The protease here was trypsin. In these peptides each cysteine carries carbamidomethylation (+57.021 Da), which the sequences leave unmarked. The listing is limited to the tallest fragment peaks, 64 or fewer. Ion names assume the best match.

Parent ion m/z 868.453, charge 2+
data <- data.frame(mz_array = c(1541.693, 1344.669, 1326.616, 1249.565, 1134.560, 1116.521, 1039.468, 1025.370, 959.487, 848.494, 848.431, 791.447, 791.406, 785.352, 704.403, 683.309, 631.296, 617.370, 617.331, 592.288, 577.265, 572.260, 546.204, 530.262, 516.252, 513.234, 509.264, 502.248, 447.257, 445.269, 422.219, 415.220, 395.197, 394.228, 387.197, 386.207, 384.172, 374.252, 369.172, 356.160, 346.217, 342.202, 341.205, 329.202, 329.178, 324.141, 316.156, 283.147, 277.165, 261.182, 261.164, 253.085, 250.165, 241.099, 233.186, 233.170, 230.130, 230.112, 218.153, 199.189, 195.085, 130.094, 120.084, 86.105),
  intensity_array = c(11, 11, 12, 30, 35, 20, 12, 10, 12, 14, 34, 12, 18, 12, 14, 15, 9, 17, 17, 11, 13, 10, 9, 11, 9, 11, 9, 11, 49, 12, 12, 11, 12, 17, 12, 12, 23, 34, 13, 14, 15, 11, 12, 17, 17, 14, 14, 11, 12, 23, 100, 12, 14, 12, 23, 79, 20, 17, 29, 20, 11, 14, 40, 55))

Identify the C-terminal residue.
The residue is lysine (K).

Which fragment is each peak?
218.153 [y2], 346.217 [y3], 447.257 [y4], 617.370 [y6], 704.403 [y7], 791.406 [y8], 848.431 [y9], 1134.560 [y12], 1249.565 [y13], 261.164 [b2], 374.252 [b3], 329.178 [y3-NH3], 387.197 [y8-H2O²⁺], 959.487 [y10-NH3], 530.262 [y11-H2O²⁺], 1116.521 [y12-H2O], 1344.669 [y14-H2O], 120.084 [a1], 233.170 [a2], 230.112 [TQ internal], 342.202 [ILD internal]

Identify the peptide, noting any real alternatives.
1. FLILDGTQGSSGLTQAK - 0.99